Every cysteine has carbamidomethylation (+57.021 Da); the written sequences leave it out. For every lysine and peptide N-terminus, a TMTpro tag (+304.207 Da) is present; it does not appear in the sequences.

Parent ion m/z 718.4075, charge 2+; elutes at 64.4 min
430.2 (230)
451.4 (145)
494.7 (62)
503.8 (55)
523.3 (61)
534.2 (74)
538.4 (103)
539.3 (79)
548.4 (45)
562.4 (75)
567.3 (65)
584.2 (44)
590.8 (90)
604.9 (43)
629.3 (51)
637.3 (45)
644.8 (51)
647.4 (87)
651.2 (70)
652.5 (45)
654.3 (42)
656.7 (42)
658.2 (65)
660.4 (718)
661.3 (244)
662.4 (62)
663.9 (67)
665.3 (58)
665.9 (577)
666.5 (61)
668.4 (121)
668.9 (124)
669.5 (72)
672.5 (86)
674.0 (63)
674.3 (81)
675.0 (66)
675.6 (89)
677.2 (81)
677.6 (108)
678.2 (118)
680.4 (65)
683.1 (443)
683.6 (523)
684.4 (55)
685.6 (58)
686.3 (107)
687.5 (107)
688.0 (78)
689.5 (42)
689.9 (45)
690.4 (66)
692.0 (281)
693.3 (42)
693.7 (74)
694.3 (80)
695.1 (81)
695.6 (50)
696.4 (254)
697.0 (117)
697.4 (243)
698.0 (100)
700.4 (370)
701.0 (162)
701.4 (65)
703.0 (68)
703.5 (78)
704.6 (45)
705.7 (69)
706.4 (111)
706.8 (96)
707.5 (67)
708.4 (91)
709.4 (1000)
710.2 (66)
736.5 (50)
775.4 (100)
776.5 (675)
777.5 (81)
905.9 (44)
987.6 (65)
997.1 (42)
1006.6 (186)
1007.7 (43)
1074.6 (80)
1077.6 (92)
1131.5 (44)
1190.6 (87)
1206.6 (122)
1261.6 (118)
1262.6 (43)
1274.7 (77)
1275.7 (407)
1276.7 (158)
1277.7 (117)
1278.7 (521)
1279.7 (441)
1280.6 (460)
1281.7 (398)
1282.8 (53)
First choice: GSLVDTEALAR
Est. probability: 99%
Mods: only the fixed ones; Formula: C55[13C]7H107N15[15N]2O21; Monoisotopic mass: 1434.8003 Da; Precursor mass error: +0.1 ppm; Explained intensity: 25%; Bond coverage: 9 of 10; Organism: Streptomyces formicae; Precursor neutral mass: 1434.800 Da; Order not shown by the fragments: T6-E7
Peak labels: 430.2 y4; 562.4 b3; 660.4 y6; 709.4 precursor-H2O++; 775.4 y7; 776.5 b5; 777.5 b5 13C; 987.6 y9; 1006.6 b7; 1007.7 b7 13C; 1074.6 y10; 1077.6 b8; 1190.6 b9; 1261.6 b10; 1262.6 b10 13C

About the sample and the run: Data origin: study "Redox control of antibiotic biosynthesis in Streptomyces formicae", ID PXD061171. Material from Streptomyces formicae was analysed. Conditions of this sample: material: whole-cell biomass; medium: SFM agar; time: 5 days growth. Digestion was done with trypsin. Recorded with CID fragmentation (instrument: Orbitrap Eclipse). The fragment scans are low resolution (about ±0.5 m/z).